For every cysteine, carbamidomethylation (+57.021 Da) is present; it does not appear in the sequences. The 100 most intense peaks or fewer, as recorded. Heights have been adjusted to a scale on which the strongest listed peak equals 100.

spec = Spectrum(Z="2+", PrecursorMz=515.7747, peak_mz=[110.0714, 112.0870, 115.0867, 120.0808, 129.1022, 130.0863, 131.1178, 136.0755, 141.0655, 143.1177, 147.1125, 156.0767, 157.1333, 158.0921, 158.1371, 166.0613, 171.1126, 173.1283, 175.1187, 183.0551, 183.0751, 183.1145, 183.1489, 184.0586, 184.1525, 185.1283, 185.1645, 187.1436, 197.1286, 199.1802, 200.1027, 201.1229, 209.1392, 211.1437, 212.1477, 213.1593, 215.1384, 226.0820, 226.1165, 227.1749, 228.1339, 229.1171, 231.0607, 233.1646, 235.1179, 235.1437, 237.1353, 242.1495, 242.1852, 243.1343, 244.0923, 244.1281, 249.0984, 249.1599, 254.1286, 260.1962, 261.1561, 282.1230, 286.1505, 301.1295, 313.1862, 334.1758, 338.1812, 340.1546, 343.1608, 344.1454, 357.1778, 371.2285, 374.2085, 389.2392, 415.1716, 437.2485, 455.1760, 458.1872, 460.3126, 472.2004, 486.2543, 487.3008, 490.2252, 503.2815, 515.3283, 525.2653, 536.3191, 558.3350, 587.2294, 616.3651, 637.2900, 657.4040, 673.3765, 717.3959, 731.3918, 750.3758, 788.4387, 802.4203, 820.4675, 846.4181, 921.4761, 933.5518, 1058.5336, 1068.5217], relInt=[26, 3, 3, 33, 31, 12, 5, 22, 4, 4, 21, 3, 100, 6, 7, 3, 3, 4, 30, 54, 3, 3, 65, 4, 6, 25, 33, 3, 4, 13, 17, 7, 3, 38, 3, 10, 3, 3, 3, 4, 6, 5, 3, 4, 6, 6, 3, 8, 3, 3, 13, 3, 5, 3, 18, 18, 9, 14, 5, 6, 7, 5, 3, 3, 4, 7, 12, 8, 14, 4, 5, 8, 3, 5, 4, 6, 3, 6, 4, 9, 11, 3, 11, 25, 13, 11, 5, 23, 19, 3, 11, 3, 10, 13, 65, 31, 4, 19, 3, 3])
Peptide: ALDDLNELK, probability 0.99
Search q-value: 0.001 | Organism: Spodoptera frugiperda | Observed mass: 1029.535 Da | Order taken from the database: A1-L2
Marked peaks:
mz,ion
157.1333,a2
846.4181,y7
129.1022,y1-H2O
185.1283,b2
147.1125,y1
260.1962,y2
130.0863,y1-NH3
357.1778,int(LNE)
731.3918,y6
616.3651,y5
503.2815,y4
371.2285,y3-H2O
158.1371,a2 13C
344.1454,int(LDD)
472.2004,int(DLNE)
458.1872,int(DDLN)
343.1608,int(DLN)
389.2392,y3
486.2543,y4-NH3
242.1852,y2-H2O

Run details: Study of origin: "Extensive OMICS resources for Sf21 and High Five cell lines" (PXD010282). Species in the dataset: Spodoptera frugiperda and Trichoplusia ni. The sample: strain: Sf21; material: cells; extract: tryptic peptides, high pH reversed-phase prefractionated; method: MaxQuant Andromeda peak list, HCD FTMS. The protease here was trypsin. Where isotope peaks gave a fragment's charge, it was converted to its singly charged m/z.